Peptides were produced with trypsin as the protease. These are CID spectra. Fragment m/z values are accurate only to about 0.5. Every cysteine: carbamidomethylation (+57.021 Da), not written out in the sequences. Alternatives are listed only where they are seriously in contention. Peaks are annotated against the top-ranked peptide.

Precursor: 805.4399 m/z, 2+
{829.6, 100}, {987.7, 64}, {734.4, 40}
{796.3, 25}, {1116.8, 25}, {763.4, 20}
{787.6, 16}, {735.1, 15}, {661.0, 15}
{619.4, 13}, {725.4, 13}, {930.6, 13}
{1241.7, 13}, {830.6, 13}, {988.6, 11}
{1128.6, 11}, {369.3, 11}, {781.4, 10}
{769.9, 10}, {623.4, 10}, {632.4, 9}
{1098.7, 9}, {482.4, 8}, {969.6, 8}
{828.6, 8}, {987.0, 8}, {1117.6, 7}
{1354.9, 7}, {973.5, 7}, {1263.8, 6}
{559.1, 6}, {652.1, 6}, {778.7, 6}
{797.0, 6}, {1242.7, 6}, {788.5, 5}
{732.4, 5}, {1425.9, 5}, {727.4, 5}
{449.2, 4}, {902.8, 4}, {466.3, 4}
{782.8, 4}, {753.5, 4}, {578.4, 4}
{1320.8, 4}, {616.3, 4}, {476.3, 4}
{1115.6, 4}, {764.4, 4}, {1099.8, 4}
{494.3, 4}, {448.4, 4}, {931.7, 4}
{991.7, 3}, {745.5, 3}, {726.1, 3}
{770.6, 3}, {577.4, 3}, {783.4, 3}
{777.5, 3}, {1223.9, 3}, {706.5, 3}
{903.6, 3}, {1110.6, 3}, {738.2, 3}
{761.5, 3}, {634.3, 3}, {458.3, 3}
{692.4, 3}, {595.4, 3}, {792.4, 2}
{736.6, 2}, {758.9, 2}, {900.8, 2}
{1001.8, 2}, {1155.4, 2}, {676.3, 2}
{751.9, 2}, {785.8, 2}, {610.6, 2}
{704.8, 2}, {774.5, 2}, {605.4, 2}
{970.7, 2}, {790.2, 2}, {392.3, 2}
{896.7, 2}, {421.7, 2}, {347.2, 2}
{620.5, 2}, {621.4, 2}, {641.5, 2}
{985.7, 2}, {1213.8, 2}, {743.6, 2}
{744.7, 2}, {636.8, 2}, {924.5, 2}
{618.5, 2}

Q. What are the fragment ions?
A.
| m/z | ion |
|---|---|
| 369.3 | y(3) +IAR(+10.01) |
| 482.4 | y(4) +I |
| 619.4 | y(5) +H |
| 829.6 | y(7) +PI |
| 930.6 | y(8) +T |
| 987.7 | y(9) +G |
| 1116.8 | y(10) +E |
| 1263.8 | y(11) +F |
| 632.4 | y(11)(2+) |
| 1320.8 | y(12) +G |
| 661.0 | y(12)(2+) |
| 734.4 | y(13)(2+) +F |
| 769.9 | y(14)(2+) +A |
| 347.2 | b(4) |
| 494.3 | b(5) +F |
| 623.4 | b(6) +E |
| 781.4 | b(8) +GT |
| 991.7 | b(10) +PI |
| 1128.6 | b(11) +H |
| 1241.7 | b(12) +I |
| 1354.9 | b(13) +I |
| 1425.9 | b(14) +A |
| 969.6 | y(9)-H2O |
| 1098.7 | y(10)-H2O |
| 476.3 | b(5)-H2O |
| 763.4 | b(8)-H2O |
| 973.5 | b(10)-H2O |
| 1110.6 | b(11)-H2O |
| 466.3 | a(5) |
| 595.4 | a(6) |
| 796.3 | parent-H2O(2+) |
| 620.5 | y(5) M+1 |
| 764.4 | b(8)-H2O M+1 |
| 830.6 | y(7) M+1 |
| 931.7 | y(8) M+1 |
| 970.7 | y(9)-H2O M+1 |
| 988.6 | y(9) M+1 |
| 1099.8 | y(10)-H2O M+1 |
| 1117.6 | y(10) M+1 |
| 1242.7 | b(12) M+1 |

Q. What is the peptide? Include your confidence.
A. AAFGFEGTPIHIIAR(+10.01) [firm, 99%]

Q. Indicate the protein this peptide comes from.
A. GTPase Der (der, A6QH24), residues 419 to 433.

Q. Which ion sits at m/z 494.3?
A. The peak at m/z 494.3 belongs to b(5), i.e. the first 5 residues (AAFGF), charge 1+.

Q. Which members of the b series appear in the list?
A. b4, b5, b6, b8, b10, b11, b12, b13 and b14.